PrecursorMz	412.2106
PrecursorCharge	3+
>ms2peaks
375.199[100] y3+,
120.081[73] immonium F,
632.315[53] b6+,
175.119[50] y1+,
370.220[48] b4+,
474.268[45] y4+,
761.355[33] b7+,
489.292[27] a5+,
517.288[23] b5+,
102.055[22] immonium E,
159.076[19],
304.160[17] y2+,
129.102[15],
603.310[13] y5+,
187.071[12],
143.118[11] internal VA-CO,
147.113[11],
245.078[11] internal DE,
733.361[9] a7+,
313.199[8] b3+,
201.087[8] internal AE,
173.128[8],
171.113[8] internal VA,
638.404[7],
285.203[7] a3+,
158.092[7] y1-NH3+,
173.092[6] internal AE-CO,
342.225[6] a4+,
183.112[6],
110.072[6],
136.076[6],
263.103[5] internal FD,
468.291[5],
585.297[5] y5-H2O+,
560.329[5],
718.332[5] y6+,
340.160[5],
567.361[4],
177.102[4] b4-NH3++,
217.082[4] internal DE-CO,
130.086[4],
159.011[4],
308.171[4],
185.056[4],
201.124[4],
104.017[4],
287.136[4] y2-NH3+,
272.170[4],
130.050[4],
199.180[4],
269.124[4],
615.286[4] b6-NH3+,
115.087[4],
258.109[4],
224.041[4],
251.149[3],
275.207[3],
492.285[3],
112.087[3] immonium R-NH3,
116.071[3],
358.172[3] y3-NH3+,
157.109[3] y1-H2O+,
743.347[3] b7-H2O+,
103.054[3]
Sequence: RGVGFDEVAER - confident, 99%
Modifications: none
Chemical formula: C52H83N17O18
Theoretical neutral mass: 1233.6102 Da
Precursor mass error: -0.2 ppm
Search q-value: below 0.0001
Measured neutral mass: 1233.610 Da

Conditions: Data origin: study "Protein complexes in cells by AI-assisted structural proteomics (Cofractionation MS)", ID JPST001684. The sample under study is from Bacillus subtilis subsp. subtilis str. 168. Protease: trypsin. The mass spectrometer used for acquisition was Q Exactive.